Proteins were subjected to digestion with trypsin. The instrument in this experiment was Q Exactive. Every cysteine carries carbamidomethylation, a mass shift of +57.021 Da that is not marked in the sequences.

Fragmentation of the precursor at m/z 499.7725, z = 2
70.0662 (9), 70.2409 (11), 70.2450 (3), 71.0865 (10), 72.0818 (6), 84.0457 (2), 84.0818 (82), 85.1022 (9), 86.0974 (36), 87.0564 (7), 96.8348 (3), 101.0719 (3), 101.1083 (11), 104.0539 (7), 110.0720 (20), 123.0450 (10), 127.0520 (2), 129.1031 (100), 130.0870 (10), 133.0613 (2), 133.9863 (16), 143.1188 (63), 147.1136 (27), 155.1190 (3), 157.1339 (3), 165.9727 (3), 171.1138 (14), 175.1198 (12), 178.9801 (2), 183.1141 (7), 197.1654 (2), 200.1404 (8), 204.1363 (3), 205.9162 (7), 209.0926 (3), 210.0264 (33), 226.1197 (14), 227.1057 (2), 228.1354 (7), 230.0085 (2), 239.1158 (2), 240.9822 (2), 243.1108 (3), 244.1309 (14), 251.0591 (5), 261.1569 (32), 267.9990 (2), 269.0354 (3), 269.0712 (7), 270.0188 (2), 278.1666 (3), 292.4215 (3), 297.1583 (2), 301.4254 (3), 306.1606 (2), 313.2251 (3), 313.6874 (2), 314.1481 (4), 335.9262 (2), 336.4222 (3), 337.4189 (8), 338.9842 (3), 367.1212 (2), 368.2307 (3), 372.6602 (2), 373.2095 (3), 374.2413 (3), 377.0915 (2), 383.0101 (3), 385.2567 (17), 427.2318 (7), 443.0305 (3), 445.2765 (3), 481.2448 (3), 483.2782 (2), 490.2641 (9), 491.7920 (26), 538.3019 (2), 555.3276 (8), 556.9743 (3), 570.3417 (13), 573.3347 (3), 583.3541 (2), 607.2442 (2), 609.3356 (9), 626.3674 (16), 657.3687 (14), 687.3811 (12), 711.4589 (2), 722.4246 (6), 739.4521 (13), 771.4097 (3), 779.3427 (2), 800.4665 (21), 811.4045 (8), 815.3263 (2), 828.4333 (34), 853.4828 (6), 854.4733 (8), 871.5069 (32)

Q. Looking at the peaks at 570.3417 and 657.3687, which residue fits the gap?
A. A gap of 87.0270 fits serine (S), residue mass 87.0320.

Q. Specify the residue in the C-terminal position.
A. It is arginine (R).

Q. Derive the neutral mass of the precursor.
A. 997.530 Da, which is the difference m/z − 1.00728 multiplied by 2.

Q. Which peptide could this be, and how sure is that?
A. {"GIGNSGQPIR": 0.99}

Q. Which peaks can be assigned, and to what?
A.
  70.0662 imm P
  84.0457 imm Q-NH3
  86.0974 imm L/I
  87.0564 imm N
  101.0719 imm Q
  143.1188 a(2)
  171.1138 b(2)
  175.1198 y(1)
  200.1404 a(3)
  228.1354 b(3)
  368.2307 y(3)-NH3
  385.2567 y(3)
  570.3417 y(5)
  657.3687 y(6)
  771.4097 y(7)
  811.4045 y(8)-NH3
  828.4333 y(8)
Looks chimeric with: KALNQAINK, 2+, precursor 500.30. Ions: y(1) 147.1136, y(2) 261.1569, b(3) 313.2251, y(3) 374.2413, y(4) 445.2765, b(5) 555.3276, y(5) 573.3347, b(6) 626.3674, y(6) 687.3811, b(7) 739.4521, y(7) 800.4665, y(8) 871.5069